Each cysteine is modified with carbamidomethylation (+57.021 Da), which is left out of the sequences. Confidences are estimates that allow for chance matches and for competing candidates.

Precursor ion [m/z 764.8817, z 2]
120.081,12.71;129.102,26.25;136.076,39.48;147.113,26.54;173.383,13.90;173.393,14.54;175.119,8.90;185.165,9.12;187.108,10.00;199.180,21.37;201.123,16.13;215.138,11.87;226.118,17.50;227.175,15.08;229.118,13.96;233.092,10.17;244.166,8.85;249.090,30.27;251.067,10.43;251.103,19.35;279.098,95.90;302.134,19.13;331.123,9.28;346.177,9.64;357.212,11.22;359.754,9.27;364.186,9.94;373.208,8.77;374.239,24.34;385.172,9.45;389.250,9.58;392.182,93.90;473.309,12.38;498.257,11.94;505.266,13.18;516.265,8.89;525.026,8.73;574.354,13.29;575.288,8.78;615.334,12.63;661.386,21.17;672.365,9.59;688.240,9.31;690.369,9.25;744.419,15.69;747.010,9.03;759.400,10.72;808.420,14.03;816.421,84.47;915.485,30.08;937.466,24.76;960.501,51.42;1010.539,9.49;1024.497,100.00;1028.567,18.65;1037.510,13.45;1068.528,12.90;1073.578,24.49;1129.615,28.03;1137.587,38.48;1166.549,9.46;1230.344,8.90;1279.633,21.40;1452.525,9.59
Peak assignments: 147.113 = y1 | 374.239 = y3 | 473.309 = y4 | 574.354 = y5 | 661.386 = y6 | 808.420 = y7 | 937.466 = y8 | 1024.497 = y9 | 1137.587 = y10 | 279.098 = b2 | 392.182 = b3 | 505.266 = b4 | 129.102 = y1-H2O | 357.212 = y3-NH3 | 960.501 = y9-CH4SO | 1073.578 = y10-CH4SO | 251.103 = a2 | 364.186 = a3 | 199.180 = internal II-CO | 201.123 = internal IS | 227.175 = internal II | 229.118 = internal DI | 136.076 = Y immonium
Candidate: YDIISEM[+15.9949]STVNIK
How sure: 99%
Competing matches: none in contention
Elemental formula: C66H109N15O24S; Error: -0.1 ppm; Bonds covered: 10 of 12; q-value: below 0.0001; Precursor neutral mass: 1527.749 Da; Order taken from the database: Y1-D2, N11-I12

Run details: Sample conditions: organism: human gut microbiota; material: fecal microbes (stool). Proteolysis was carried out with trypsin. MS2 spectra: HCD, acquired on Orbitrap Fusion.